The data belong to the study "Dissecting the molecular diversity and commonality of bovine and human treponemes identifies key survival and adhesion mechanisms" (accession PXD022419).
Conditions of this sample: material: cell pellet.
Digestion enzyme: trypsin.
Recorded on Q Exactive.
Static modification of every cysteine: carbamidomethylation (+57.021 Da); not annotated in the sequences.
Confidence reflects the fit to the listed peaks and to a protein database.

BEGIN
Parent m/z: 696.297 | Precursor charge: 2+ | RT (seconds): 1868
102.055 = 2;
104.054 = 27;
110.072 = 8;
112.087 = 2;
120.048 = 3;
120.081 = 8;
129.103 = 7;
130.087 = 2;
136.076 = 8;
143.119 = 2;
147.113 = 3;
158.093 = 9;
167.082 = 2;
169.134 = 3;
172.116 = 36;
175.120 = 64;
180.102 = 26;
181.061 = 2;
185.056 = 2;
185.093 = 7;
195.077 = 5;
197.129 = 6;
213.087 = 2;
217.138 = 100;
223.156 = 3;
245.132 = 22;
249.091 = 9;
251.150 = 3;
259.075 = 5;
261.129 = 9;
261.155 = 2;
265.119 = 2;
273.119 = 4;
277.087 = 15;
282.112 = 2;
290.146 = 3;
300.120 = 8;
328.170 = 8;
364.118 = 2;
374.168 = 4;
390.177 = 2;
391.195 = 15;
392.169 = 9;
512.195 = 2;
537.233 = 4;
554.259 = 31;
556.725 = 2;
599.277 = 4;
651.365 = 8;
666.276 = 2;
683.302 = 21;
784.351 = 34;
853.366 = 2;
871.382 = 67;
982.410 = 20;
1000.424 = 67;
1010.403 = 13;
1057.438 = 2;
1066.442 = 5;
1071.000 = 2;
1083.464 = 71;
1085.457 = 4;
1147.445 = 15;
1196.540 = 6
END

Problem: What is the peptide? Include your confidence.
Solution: MLM[Oxidation]ESTEYTDR
Probability: 99%
Other candidates: none

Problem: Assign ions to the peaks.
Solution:
102.055 → E immonium
104.054 → M immonium
112.087 → R-NH3 immonium
136.076 → Y immonium
158.093 → y1-NH3
175.120 → y1
217.138 → a2
245.132 → b2
249.091 → int. M[Oxidation]E-CO
259.075 → int. M[Oxidation]E-H2O
261.129 → int. LM[Oxidation]
265.119 → int. YT
273.119 → y2-NH3
277.087 → int. M[Oxidation]E
290.146 → y2
328.170 → b3-CH4SO
364.118 → int. M[Oxidation]ES
374.168 → y3-NH3
391.195 → y3
392.169 → b3
537.233 → y4-NH3
554.259 → y4
666.276 → y5-NH3
683.302 → y5
784.351 → y6
853.366 → y7-H2O
871.382 → y7
982.410 → y8-H2O
1000.424 → y8
1083.464 → y9-CH4SO
1196.540 → y10-CH4SO

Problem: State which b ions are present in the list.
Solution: b2 and b3.

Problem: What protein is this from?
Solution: 8-amino-7-ketopelargonate synthase (HMPREF9195_00876, A0AA87NRD8, Treponema medium), residues 289 to 299.

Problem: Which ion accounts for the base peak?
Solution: The identity of the m/z 217.138 peak is a2: the first 2 residues (ML), charge 1+, minus CO.